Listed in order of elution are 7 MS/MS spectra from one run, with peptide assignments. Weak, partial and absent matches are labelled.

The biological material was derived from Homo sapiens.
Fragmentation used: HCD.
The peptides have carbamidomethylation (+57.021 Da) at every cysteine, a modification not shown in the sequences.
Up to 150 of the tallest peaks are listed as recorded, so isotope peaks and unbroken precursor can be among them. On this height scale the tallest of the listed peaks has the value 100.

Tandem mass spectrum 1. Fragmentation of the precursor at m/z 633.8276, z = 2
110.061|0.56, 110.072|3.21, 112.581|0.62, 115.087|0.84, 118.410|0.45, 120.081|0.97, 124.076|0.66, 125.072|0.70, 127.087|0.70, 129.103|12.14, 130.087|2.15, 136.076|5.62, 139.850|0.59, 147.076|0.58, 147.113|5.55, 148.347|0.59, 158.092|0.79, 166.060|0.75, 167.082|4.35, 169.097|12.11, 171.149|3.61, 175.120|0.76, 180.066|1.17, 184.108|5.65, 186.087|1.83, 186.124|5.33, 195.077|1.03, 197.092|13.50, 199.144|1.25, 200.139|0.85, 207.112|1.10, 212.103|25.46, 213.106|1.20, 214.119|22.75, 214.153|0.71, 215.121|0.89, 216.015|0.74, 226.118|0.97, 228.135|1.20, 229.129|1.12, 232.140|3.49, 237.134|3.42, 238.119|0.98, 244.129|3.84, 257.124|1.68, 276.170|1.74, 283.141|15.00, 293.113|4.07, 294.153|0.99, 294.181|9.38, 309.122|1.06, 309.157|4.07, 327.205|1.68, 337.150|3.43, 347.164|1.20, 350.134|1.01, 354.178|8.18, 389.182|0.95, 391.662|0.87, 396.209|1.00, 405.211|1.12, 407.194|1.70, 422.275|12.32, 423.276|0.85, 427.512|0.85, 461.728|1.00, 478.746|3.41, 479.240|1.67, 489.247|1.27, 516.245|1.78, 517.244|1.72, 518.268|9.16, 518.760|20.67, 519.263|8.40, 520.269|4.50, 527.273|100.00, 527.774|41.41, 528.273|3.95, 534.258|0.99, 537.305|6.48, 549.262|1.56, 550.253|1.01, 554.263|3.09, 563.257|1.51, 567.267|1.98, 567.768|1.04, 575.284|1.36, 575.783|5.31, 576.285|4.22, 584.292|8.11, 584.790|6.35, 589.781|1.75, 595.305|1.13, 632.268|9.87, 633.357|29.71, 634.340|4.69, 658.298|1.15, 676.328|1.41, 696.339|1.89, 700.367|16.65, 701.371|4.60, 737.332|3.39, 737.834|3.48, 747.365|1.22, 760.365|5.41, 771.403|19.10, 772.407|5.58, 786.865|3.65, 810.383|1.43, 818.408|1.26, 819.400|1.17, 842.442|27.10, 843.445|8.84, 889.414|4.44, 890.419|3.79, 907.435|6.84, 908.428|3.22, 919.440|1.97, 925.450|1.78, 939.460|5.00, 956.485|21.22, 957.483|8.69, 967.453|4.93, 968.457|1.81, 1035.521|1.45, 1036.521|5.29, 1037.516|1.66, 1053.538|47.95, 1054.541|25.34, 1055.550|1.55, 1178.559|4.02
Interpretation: VNPNAAYDKFK (confidence 99%)
Modifications: none
Monoisotopic mass: 1265.6404 Da
Bond coverage: 10 of 10
From protein: Dynactin subunit 2 (DCTN2, Q13561)
Matched peaks:
120.081	F immonium
129.103	y1-H2O
130.087	y1-NH3
136.076	Y immonium
147.113	y1
158.092	internal NA-CO
184.108	internal NP-CO
186.087	internal NA
186.124	a2
197.092	b2-NH3
212.103	internal NP
213.106	internal NP isotope
214.119	b2
215.121	b2 isotope
244.129	internal DK
257.124	internal NAA
276.170	y2-H2O
283.141	internal PNA
294.181	y2
350.134	internal AYD
354.178	internal PNAA
407.194	internal YDK
422.275	y3
423.276	y3 isotope
478.746	y8++
517.244	internal PNAAY
518.268	y9-H2O++
518.760	y9-NH3++
519.263	y9-NH3++ isotope
527.273	y9++
527.774	y9++ isotope
528.273	y9++ 2nd isotope
537.305	y4
554.263	internal YDKF
575.284	y10-H2O++
575.783	y10-NH3++
576.285	y10-NH3++ isotope
584.292	y10++
584.790	y10++ isotope
632.268	internal PNAAYD
700.367	y5
701.371	y5 isotope
771.403	y6
772.407	y6 isotope
842.442	y7
843.445	y7 isotope
939.460	y8-NH3
956.485	y8
957.483	y8 isotope
1035.521	y9-H2O
1036.521	y9-NH3
1037.516	y9-NH3 isotope
1053.538	y9
1054.541	y9 isotope
1055.550	y9 2nd isotope

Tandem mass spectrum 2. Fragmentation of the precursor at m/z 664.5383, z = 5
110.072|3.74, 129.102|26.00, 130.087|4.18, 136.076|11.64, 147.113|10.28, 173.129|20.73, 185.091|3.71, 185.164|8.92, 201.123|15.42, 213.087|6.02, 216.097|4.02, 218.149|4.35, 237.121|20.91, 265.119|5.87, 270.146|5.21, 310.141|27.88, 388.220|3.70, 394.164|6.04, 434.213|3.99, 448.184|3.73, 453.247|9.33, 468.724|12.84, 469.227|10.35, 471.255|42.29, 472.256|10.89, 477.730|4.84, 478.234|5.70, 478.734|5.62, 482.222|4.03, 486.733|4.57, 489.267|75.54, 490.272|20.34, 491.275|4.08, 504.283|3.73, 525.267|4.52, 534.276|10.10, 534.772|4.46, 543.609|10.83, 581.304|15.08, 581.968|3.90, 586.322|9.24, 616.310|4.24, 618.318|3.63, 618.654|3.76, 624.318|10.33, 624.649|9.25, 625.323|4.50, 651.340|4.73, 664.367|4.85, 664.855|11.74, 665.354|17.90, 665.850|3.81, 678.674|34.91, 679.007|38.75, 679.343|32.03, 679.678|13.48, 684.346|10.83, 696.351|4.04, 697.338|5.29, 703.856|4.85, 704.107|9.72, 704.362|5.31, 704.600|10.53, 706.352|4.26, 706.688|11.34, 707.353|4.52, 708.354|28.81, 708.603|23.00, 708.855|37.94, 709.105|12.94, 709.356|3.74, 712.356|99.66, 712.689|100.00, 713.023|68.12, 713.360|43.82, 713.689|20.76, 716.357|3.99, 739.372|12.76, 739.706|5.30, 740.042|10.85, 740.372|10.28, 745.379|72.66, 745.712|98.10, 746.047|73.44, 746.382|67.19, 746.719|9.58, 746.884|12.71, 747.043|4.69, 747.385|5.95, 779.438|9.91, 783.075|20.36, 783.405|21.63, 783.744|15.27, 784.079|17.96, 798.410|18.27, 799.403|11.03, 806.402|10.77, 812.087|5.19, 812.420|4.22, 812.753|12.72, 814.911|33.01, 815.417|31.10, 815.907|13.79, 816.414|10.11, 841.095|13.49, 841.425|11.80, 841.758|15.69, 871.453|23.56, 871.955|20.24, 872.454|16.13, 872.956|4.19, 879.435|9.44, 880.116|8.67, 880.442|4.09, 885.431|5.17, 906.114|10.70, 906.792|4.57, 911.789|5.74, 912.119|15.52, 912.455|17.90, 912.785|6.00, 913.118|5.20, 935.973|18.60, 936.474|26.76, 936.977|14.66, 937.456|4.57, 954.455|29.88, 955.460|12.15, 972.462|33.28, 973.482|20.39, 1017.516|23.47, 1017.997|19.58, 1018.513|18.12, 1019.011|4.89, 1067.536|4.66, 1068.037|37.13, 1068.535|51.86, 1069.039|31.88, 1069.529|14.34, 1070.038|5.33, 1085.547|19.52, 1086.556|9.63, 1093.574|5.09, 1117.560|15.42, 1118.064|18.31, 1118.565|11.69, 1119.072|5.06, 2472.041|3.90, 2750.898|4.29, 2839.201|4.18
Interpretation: KTTGTPPDSSLVTYELHSRPEQDKFSQAAK (confidence 99%)
Modifications: none
Monoisotopic mass: 3317.6528 Da
Bond coverage: 18 of 29
From protein: Dynactin subunit 2 (DCTN2, Q13561)
Matched peaks:
110.072	H immonium
129.102	y1-H2O
130.087	y1-NH3
136.076	Y immonium
147.113	y1
185.091	internal PD-CO
201.123	y2-NH3
213.087	internal PD
216.097	internal SQ
218.149	y2
237.121	internal TY-CO
265.119	internal TY
310.141	internal PPD
388.220	b4
394.164	internal TYE
434.213	b9-H2O++
471.255	b5-H2O
472.256	b5-H2O isotope
477.730	b10-H2O++
478.234	internal DKFS
486.733	b10++
489.267	b5
490.272	b5 isotope
491.275	b5 2nd isotope
504.283	y5
534.276	b11-H2O++
543.609	y14+++
581.304	y15+++
586.322	b6
616.310	y11-NH3++
624.318	y16+++
624.649	y16+++ isotope
651.340	y6
678.674	y17+++
679.007	y17+++ isotope
679.343	y17+++ 2nd isotope
679.678	y17+++ 3rd isotope
712.356	y18+++
712.689	y18+++ isotope
713.023	y18+++ 2nd isotope
713.360	y18+++ 3rd isotope
716.357	b14-NH3++
745.379	y19+++
745.712	y19+++ isotope
746.047	y19+++ 2nd isotope
746.382	y19+++ 3rd isotope
779.438	y7
783.075	y20+++
783.405	y20+++ isotope
783.744	y20+++ 2nd isotope
784.079	y20+++ 3rd isotope
806.402	y14-NH3++
812.087	y21+++
812.420	y21+++ isotope
814.911	y14++
815.417	y14++ isotope
841.095	y22+++
841.425	y22+++ isotope
841.758	y22+++ 2nd isotope
871.453	y15++
871.955	y15++ isotope
872.454	y15++ 2nd isotope
872.956	y15++ 3rd isotope
879.435	y23+++
885.431	b9
911.789	y24+++
912.119	y24+++ isotope
912.455	y24+++ 2nd isotope
912.785	y24+++ 3rd isotope
935.973	y16++
936.474	y16++ isotope
936.977	y16++ 2nd isotope
954.455	b10-H2O
955.460	b10-H2O isotope
972.462	b10
1017.516	y17++
1067.536	b11-H2O
1068.037	y18++
1068.535	y18++ isotope
1069.039	y18++ 2nd isotope
1085.547	b11
1086.556	b11 isotope
1117.560	y19++
1118.064	y19++ isotope
1118.565	y19++ 2nd isotope
1119.072	y19++ 3rd isotope

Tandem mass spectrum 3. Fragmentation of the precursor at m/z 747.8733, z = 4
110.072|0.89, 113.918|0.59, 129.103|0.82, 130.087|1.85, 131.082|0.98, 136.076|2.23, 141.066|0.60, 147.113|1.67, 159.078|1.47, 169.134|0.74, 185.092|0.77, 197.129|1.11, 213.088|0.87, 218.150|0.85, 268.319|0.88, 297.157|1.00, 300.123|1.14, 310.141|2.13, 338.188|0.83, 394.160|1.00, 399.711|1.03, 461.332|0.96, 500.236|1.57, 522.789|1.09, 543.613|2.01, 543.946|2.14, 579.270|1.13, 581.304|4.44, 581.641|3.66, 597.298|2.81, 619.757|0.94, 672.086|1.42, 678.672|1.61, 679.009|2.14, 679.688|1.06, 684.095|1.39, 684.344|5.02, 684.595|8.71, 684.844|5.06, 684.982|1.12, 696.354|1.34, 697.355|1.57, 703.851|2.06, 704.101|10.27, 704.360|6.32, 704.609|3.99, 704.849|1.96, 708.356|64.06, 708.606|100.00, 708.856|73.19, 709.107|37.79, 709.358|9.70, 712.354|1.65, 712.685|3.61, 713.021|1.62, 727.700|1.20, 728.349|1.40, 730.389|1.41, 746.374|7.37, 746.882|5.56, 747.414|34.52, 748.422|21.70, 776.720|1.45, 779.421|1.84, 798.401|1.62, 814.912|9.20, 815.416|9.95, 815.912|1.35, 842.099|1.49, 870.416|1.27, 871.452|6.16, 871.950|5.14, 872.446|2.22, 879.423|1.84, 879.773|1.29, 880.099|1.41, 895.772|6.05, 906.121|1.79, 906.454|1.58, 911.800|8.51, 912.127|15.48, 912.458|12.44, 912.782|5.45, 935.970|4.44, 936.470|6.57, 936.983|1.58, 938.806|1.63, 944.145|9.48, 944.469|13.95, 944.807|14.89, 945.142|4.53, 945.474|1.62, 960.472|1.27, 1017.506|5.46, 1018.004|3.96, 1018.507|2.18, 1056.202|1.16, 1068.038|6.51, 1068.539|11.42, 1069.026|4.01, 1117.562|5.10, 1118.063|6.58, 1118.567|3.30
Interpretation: GTPPDSSLVTYELHSRPEQDKFSQAAK (confidence 90%)
Modifications: none
Monoisotopic mass: 2987.4625 Da
Bond coverage: 11 of 26
From protein: Dynactin subunit 2 (DCTN2, Q13561)
Matched peaks:
110.072	H immonium
129.103	y1-H2O
130.087	y1-NH3
131.082	a2
136.076	Y immonium
141.066	b2-H2O
147.113	y1
159.078	b2
218.150	y2
543.613	y14+++
543.946	y14+++ isotope
581.304	y15+++
581.641	y15+++ isotope
678.672	y17+++
679.009	y17+++ isotope
684.095	y24++++
708.356	y25++++
708.606	y25++++ isotope
708.856	y25++++ 2nd isotope
709.107	y25++++ 3rd isotope
712.354	y18+++
712.685	y18+++ isotope
713.021	y18+++ 2nd isotope
814.912	y14++
815.416	y14++ isotope
815.912	y14++ 2nd isotope
871.452	y15++
871.950	y15++ isotope
872.446	y15++ 2nd isotope
879.423	y23+++
911.800	y24+++
912.127	y24+++ isotope
912.458	y24+++ 2nd isotope
935.970	y16++
936.470	y16++ isotope
944.145	y25+++
1017.506	y17++
1018.004	y17++ isotope
1018.507	y17++ 2nd isotope
1068.038	y18++
1068.539	y18++ isotope
1117.562	y19++
1118.063	y19++ isotope
1118.567	y19++ 2nd isotope

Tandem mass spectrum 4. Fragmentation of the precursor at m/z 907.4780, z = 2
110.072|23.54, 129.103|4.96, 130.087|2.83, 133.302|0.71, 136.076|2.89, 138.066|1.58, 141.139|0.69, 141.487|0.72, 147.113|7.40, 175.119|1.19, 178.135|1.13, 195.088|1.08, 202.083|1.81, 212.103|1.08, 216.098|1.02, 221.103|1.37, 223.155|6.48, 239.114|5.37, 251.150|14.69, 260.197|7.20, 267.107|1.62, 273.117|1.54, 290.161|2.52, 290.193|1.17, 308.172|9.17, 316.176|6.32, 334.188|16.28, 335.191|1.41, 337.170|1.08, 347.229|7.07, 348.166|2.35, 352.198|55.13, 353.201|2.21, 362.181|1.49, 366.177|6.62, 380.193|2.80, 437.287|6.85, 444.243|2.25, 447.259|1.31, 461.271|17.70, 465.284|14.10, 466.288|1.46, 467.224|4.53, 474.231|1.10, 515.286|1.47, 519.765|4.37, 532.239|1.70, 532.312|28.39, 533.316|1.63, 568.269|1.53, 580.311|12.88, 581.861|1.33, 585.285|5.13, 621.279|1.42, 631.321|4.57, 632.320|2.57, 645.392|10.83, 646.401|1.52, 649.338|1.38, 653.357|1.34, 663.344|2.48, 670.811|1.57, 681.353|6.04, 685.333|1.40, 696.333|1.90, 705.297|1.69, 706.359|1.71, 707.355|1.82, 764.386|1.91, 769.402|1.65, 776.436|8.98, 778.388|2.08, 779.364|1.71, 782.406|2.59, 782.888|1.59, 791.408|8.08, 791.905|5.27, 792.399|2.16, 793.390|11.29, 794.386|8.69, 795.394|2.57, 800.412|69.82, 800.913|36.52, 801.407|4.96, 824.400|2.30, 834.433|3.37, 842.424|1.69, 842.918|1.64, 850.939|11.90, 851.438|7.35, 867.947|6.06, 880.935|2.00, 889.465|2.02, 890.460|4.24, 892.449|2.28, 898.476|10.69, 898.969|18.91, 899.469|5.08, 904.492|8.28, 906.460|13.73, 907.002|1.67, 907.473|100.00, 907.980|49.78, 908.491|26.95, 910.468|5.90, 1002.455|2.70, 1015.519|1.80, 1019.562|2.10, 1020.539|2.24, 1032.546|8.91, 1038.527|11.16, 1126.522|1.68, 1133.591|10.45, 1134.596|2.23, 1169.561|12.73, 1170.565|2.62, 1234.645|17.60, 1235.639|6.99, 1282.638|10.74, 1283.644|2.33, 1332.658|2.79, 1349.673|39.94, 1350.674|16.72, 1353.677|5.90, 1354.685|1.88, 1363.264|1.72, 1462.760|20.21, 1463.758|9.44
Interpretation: LTHLDTTQQMIANSLK (confidence 99%)
Modifications: none
Monoisotopic mass: 1812.9404 Da
Bond coverage: 15 of 15
From protein: Dynactin subunit 2 (DCTN2, Q13561)
Matched peaks:
110.072	H immonium
129.103	y1-H2O
130.087	y1-NH3
147.113	y1
202.083	internal NS
221.103	internal TH-H2O
223.155	internal HL-CO
239.114	internal TH
251.150	internal HL
260.197	y2
273.117	internal ANS
334.188	b3-H2O
335.191	b3-H2O isotope
347.229	y3
352.198	b3
353.201	b3 isotope
366.177	internal HLD
437.287	a4
444.243	y4-NH3
461.271	y4
465.284	b4
466.288	b4 isotope
467.224	internal THLD
515.286	y5-NH3
519.765	b9++
532.312	y5
533.316	y5 isotope
580.311	b5
585.285	b10++
645.392	y6
646.401	y6 isotope
663.344	b6-H2O
681.353	b6
764.386	b7-H2O
776.436	y7
782.406	b7
791.408	y14-H2O++
791.905	y14-H2O++ isotope
800.412	y14++
800.913	y14++ isotope
834.433	b15++
842.424	y15-NH3++
842.918	y15-NH3++ isotope
850.939	y15++
851.438	y15++ isotope
892.449	b8-H2O
898.476	precursor-H2O++
898.969	precursor-NH3++
899.469	precursor-NH3++ isotope
904.492	y8
907.473	precursor++
907.980	precursor++ isotope
910.468	b8
1015.519	y9-NH3
1032.546	y9
1038.527	b9
1133.591	y10
1134.596	y10 isotope
1169.561	b10
1170.565	b10 isotope
1234.645	y11
1235.639	y11 isotope
1282.638	b11
1283.644	b11 isotope
1332.658	y12-NH3
1349.673	y12
1350.674	y12 isotope
1353.677	b12
1354.685	b12 isotope
1462.760	y13
1463.758	y13 isotope

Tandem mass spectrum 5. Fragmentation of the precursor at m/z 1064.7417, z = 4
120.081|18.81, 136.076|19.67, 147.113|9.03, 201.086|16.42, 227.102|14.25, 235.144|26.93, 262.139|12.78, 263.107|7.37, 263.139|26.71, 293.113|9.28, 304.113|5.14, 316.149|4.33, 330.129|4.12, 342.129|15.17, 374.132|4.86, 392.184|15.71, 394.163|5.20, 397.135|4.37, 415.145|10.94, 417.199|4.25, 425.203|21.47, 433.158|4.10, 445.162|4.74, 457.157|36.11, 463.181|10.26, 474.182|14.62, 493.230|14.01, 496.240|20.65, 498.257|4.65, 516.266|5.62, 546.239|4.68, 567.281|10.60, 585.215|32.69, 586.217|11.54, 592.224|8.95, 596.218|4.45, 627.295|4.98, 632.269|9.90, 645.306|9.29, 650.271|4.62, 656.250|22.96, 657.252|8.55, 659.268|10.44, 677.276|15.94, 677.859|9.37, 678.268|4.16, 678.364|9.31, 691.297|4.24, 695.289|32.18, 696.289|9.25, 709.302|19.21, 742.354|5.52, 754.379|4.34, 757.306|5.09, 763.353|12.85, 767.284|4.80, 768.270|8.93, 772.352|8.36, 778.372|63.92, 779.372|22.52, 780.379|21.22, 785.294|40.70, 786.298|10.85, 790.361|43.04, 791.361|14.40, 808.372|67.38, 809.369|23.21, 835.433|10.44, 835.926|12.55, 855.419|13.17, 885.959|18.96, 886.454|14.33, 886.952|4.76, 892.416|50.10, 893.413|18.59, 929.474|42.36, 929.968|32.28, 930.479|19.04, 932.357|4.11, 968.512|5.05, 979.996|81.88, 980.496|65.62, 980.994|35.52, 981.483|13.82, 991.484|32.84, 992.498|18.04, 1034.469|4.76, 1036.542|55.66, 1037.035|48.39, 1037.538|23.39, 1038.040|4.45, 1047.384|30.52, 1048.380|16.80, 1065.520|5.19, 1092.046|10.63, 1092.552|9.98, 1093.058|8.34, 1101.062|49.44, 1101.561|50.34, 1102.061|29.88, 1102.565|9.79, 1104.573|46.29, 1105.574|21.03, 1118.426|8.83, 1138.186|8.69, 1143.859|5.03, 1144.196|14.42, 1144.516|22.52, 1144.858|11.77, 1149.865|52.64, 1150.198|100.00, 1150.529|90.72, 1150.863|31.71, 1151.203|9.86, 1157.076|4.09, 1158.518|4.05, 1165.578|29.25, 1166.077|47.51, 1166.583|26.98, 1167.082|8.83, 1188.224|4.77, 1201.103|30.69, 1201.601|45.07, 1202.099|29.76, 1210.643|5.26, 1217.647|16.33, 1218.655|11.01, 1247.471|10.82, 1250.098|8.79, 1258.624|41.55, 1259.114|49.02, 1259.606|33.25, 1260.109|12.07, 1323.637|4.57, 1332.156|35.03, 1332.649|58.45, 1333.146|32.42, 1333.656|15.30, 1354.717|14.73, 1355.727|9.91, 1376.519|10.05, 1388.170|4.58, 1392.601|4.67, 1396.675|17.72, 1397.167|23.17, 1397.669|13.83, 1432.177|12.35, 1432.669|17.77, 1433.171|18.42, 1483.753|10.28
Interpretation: VYETSDLPEDDQAEFDAEELTSTSVEHIIVNPNAAYDK as its M+1 isotope (confidence 90%)
Modifications: none
Monoisotopic mass: 4253.9288 Da
Bond coverage: 30 of 37
From protein: Dynactin subunit 2 (DCTN2, Q13561)
Matched peaks:
120.081	F immonium
136.076	Y immonium
147.113	y1
201.086	internal AE
227.102	internal PE
235.144	a2
262.139	y2
263.139	b2
293.113	internal YE
304.113	internal TSD
316.149	internal SDL
330.129	internal AEE
342.129	internal PED
392.184	b3
394.163	internal YET
417.199	internal TSDL
425.203	y3
433.158	internal ETSD
457.157	internal PEDD
463.181	internal AEFD
493.230	b4
496.240	y4
567.281	y5
585.215	internal PEDDQ
586.217	internal PEDDQ isotope
632.269	internal PNAAYD
656.250	internal PEDDQA
657.252	internal PEDDQA isotope
677.276	b6-H2O
677.859	y12++
678.364	y12++ isotope
695.289	b6
696.289	b6 isotope
778.372	y7
779.372	y7 isotope
780.379	a7
790.361	b7-H2O
791.361	b7-H2O isotope
808.372	b7
809.369	b7 isotope
835.433	y15++
885.959	y16++
886.454	y16++ isotope
886.952	y16++ 2nd isotope
892.416	y8
893.413	y8 isotope
929.474	y17++
929.968	y17++ isotope
979.996	y18++
980.496	y18++ isotope
980.994	y18++ 2nd isotope
991.484	y9
1034.469	b9
1036.542	y19++
1037.035	y19++ isotope
1037.538	y19++ 2nd isotope
1038.040	y19++ 3rd isotope
1092.046	y20-H2O++
1092.552	y20-H2O++ isotope
1093.058	y20-H2O++ 2nd isotope
1101.062	y20++
1101.561	y20++ isotope
1102.061	y20++ 2nd isotope
1102.565	y20++ 3rd isotope
1104.573	y10
1105.574	y10 isotope
1149.865	y31+++
1150.198	y31+++ isotope
1150.529	y31+++ 2nd isotope
1150.863	y31+++ 3rd isotope
1157.076	y21-NH3++
1165.578	y21++
1166.077	y21++ isotope
1166.583	y21++ 2nd isotope
1167.082	y21++ 3rd isotope
1201.103	y22++
1201.601	y22++ isotope
1202.099	y22++ 2nd isotope
1217.647	y11
1218.655	y11 isotope
1250.098	y23-NH3++
1258.624	y23++
1323.637	y24-NH3++
1332.156	y24++
1332.649	y24++ isotope
1333.146	y24++ 2nd isotope
1333.656	y24++ 3rd isotope
1354.717	y12
1355.727	y12 isotope
1388.170	y25-NH3++
1396.675	y25++
1397.167	y25++ isotope
1397.669	y25++ 2nd isotope
1432.177	y26++
1432.669	y26++ isotope
1433.171	y26++ 2nd isotope
1483.753	y13

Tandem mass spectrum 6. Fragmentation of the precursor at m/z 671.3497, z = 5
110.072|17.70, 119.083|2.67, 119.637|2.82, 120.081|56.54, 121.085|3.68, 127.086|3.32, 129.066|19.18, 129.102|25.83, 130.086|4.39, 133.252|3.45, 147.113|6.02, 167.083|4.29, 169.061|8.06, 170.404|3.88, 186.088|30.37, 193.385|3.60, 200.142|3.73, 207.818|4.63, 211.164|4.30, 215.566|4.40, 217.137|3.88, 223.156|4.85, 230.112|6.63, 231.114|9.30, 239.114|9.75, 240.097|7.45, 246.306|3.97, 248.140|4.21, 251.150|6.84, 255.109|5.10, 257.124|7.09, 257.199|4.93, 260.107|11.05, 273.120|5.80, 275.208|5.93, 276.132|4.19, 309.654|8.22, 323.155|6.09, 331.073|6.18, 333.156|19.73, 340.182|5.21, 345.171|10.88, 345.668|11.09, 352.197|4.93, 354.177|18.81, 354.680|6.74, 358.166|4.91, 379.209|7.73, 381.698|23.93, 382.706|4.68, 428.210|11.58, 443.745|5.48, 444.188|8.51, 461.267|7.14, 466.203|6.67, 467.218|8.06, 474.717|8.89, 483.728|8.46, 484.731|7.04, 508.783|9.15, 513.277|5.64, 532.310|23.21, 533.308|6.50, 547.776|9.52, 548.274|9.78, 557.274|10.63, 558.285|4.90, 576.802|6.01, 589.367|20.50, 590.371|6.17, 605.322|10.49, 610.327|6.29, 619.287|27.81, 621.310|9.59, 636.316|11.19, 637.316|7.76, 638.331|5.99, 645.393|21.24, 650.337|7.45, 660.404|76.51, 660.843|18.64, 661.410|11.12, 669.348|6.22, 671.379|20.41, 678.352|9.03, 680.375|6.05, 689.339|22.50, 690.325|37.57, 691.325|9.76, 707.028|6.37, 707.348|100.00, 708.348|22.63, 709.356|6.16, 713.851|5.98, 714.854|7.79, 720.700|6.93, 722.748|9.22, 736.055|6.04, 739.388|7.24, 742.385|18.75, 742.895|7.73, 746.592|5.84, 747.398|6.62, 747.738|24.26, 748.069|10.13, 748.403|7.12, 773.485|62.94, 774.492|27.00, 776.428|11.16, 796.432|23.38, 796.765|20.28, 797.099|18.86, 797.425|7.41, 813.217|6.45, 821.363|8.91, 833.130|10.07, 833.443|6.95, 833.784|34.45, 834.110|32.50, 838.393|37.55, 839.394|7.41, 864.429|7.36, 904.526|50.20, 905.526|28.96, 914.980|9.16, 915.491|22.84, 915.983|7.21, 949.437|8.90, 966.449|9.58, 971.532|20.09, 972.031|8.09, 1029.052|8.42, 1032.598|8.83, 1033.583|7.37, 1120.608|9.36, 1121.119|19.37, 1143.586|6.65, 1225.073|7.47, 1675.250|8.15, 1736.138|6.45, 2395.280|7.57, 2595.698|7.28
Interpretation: unknown

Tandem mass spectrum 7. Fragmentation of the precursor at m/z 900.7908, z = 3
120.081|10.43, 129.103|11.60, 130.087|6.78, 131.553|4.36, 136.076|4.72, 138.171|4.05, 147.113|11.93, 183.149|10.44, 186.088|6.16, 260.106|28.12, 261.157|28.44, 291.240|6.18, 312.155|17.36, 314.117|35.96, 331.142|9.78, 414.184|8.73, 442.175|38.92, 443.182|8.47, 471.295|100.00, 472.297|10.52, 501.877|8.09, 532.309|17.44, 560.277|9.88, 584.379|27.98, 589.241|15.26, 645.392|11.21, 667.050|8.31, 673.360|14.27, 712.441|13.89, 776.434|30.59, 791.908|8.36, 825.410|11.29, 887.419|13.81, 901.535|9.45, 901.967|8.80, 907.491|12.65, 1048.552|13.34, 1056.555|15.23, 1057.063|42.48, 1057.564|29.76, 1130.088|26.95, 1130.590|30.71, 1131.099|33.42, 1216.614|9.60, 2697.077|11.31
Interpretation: [Gln->pyro-Glu]-QAMQFGQLLTHLDTTQQMIANSLK (confidence 90%)
Modifications: cyclisation to pyroglutamate on the N-terminus
Monoisotopic mass: 2699.3411 Da
Bond coverage: 8 of 23
From protein: Dynactin subunit 2 (DCTN2, Q13561)
Matched peaks:
120.081	F immonium
129.103	y1-H2O
130.087	y1-NH3
147.113	y1
314.117	b3
331.142	internal AMQ
442.175	b4
443.182	b4 isotope
532.309	y5
589.241	b5
645.392	y6
776.434	y7
791.908	y14-NH3++
887.419	b8
1056.555	y19++
1130.088	y20++
1130.590	y20++ isotope
1131.099	y20++ 2nd isotope